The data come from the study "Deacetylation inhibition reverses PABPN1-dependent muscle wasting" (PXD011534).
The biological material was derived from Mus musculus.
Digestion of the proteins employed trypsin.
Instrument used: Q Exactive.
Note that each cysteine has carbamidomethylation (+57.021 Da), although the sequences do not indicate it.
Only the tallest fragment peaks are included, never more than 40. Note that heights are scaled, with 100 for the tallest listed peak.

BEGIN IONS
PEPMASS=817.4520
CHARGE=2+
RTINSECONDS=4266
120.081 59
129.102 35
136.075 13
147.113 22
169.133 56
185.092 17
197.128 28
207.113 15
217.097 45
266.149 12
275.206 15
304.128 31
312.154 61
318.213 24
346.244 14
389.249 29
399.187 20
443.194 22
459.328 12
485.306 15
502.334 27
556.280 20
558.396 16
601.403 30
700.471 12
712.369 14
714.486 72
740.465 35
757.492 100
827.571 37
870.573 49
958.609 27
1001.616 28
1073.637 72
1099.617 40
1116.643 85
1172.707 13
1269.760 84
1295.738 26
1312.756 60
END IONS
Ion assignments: 147.11 (y1 +K) | 318.21 (y2 +K[+43.0058]) | 389.25 (y3 +A) | 502.33 (y4 +L) | 601.40 (y5 +V) | 700.47 (y6 +V) | 757.49 (y7 +G) | 870.57 (y8 +L) | 1001.62 (y9 +M) | 1116.64 (y10 +D) | 1312.76 (y12 +PV) | 129.10 (y1-H2O) | 485.31 (y4-NH3) | 740.47 (y7-NH3) | 1099.62 (y10-NH3) | 1295.74 (y12-NH3) | 217.10 (b2-H2O) | 304.13 (b3-H2O) | 207.11 (a2) | 169.13 (internal-PV-CO) | 185.09 (internal-SP) | 197.13 (internal-PV) | 312.15 (internal-PVD) | 399.19 (internal-SPVD) | 443.19 (internal-PVDM) | 556.28 (internal-PVDML) | 120.08 (imm F)
Suggested sequence: FSSPVDMLGVVLAK[+43.0058]K
How sure: 0.85
Alternative assignments: another sequence or form 0.15
Modifications: carbamylation on K14 | Mass error: -0.9 ppm | Cleavages seen: 11 of 14 | Protein match: Nebulin (Neb, A0A571BF58) | Residues: 4053-4067 | Species: Mus musculus | Observed mass: 1632.889 Da | Stretches of unproven order: F1-S3, P4-V5